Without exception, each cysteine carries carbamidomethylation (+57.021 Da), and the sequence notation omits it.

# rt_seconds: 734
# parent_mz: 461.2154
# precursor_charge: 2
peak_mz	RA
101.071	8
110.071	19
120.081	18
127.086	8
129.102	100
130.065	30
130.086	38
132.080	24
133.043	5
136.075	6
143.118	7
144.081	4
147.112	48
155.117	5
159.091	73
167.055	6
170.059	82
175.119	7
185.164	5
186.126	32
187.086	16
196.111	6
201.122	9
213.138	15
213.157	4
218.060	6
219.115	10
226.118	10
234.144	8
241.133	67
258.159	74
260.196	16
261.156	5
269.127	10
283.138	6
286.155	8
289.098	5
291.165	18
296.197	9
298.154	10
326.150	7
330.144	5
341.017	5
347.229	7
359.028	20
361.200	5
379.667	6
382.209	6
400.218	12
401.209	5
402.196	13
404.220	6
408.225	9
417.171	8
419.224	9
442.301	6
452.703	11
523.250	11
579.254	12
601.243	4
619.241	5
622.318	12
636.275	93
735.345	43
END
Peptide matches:
  WVGCQGSK (0.99)
Formula: C39H60N12O12S
Monoisotopic mass: 920.4174 Da
Precursor mass error: -1.3 ppm
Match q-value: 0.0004
Peak annotations:
* 101.071 = immonium Q
* 129.102 = y1-H2O
* 130.086 = y1-NH3
* 133.043 = immonium C(cam)
* 147.112 = y1
* 159.091 = immonium W
* 234.144 = y2
* 258.159 = a2
* 286.155 = b2
* 291.165 = y3
* 401.209 = y4-H2O
* 402.196 = y4-NH3
* 419.224 = y4
* 452.703 = prec-NH3++
* 579.254 = y5
* 636.275 = y6
* 735.345 = y7

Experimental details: Species of origin: Salmo salar. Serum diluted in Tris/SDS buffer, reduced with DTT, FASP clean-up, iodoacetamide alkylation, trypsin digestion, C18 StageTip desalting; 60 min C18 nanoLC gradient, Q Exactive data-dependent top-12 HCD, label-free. The sample was digested using trypsin. Mass spectrometer Q Exactive, fragmentation HCD.